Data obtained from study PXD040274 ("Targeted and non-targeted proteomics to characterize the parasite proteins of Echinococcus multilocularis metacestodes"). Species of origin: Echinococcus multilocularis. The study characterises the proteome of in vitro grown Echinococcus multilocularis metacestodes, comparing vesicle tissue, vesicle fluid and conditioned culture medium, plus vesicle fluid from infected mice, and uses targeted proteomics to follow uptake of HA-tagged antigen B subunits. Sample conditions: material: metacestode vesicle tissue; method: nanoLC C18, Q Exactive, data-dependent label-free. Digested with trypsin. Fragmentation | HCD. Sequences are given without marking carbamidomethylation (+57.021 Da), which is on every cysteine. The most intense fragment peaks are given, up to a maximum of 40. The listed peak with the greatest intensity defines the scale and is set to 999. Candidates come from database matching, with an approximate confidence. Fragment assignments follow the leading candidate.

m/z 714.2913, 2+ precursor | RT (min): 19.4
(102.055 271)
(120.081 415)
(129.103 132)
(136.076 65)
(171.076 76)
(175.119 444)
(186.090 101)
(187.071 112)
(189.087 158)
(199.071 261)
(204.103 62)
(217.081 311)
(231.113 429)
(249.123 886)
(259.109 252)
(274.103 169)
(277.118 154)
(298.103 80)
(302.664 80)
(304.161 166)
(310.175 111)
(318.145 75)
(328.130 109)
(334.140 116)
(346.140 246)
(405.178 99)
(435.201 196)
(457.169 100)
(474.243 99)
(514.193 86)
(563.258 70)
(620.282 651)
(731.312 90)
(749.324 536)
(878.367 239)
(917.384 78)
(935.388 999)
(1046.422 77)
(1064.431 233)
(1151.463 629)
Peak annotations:
y_1 +R 175.12
y_2 +E 304.16
y_3 +M 435.20
y_4 +Q 563.26
y_5 +G 620.28
y_6 +E 749.32
y_7 +E 878.37
y_8 +G 935.39
y_9 +E 1064.43
y_10 +S 1151.46
b_2 +EF 277.12
y_6-H2O 731.31
y_8-H2O 917.38
y_9-H2O 1046.42
b_2-H2O 259.11
b_3-H2O 346.14
a_1 102.06
a_2 249.12
int EG 187.07
int SE-CO 189.09
int SE-H2O 199.07
int SE 217.08
int SEG 274.10
F immonium 120.08
Interpretation: EFSEGEEGQMER (firm)
Calculated mass: 1426.5671 Da
Precursor error: +0.7 ppm
Share of listed intensity explained: 81%
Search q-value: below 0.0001
Protein: T-complex protein 1 subunit theta (EmuJ_000683800, A0A068YAT9)
Protein's organism: Echinococcus multilocularis
Precursor neutral mass: 1426.568 Da
Order not fixed by the main ion series: E1-F2